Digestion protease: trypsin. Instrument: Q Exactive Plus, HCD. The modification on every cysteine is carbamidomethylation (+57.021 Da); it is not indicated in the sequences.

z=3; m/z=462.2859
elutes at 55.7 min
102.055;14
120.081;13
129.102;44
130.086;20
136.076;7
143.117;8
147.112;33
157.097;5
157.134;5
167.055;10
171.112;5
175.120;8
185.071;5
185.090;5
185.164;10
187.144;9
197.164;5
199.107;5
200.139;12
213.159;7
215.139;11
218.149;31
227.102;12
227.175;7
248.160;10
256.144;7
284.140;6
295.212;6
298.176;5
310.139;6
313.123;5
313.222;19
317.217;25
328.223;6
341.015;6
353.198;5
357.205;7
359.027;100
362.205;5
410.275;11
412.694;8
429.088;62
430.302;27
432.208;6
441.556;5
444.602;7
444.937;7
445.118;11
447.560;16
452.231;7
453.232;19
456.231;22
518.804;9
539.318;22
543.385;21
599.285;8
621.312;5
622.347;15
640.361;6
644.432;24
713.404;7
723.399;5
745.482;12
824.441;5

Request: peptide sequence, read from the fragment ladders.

For precursor m/z 462.2859 and charge 3+: neutral mass 1383.836 Da.

y ions read from the C-terminal end; the starting point is water plus a proton (19.018):
y1 147.112: +128.094 = K
y2 218.149: +71.037 = A
y3 317.217: +99.068 = V
y4 430.302: +113.085 = L/I
y5 543.385: +113.083 = L/I
y6 644.432: +101.047 = T
y7 745.482: +101.050 = T
Intact peptide (MH+) less the final y ion: 639.36 = residues left unassigned

b ladder (N-terminus first), start = proton (1.007):
b2 200.139: +199.132 = a gap consistent with A + K
b3 313.222: +113.083 = L/I
b4 410.275: +97.053 = P
b5 539.318: +129.043 = E
b6 640.361: +101.043 = T

So far the sequence reads (199.132 Da)LPETTTLLVAK, with masses in place of the unread parts. I and L are not distinguished.

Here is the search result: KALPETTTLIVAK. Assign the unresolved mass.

199.132 = KA (calculated 199.132)
Total: 1383.834 Da calculated, 1383.836 Da from the precursor.

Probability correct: 0.99
Fragment assignments: 102.055 is imm(E), 129.102 is y1-H2O, 130.086 is y1-NH3, 147.112 is y1, 200.139 is b2, 218.149 is y2, 295.212 is b3-H2O, 313.222 is b3, 317.217 is y3, 328.223 is int TLI, 362.205 is b7-H2O 2+, 410.275 is b4, 430.302 is y4, 539.318 is b5, 543.385 is y5, 640.361 is b6, 644.432 is y6, 723.399 is b7-H2O, 745.482 is y7